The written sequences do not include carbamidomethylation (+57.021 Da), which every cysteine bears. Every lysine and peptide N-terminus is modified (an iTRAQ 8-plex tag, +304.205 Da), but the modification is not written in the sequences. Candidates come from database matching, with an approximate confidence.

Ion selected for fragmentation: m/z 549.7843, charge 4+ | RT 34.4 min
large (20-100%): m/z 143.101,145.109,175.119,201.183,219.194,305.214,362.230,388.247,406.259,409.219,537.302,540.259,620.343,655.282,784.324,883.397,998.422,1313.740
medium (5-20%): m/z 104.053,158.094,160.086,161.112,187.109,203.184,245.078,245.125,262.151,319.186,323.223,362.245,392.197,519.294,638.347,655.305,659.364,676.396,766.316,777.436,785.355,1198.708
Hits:
1. TMTQKDVEDMFSR 0.99
Modifications: only the fixed ones
Calculated mass: 2195.1176 Da
Error: -4.3 ppm
Backbone bonds with an ion: 11 of 12
From protein: ELAV-like protein 1 (Elavl1, P70372)
Location: 116-128
Order not shown by the fragments: Q4-K5
Peak identities:
  104.053 imm M
  158.094 y1-17
  175.119 y1
  245.078 internal ED
  245.125 y2-17
  262.151 y2
  305.214 tag ion
  392.197 y3-17
  406.259 b1
  409.219 y3
  519.294 b2-18
  537.302 b2
  540.259 y4
  620.343 b3-18
  638.347 b3
  655.282 y5
  676.396 internal QKD
  766.316 y6-18
  777.436 internal TQKD
  784.324 y6
  883.397 y7
  998.422 y8
  1198.708 b5
  1313.740 b6

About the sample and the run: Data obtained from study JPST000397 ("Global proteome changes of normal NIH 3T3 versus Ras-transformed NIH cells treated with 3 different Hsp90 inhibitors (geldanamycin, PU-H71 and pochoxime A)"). Sample: Mus musculus. The proteins had been digested by trypsin. Acquisition was done on TripleTOF 5600.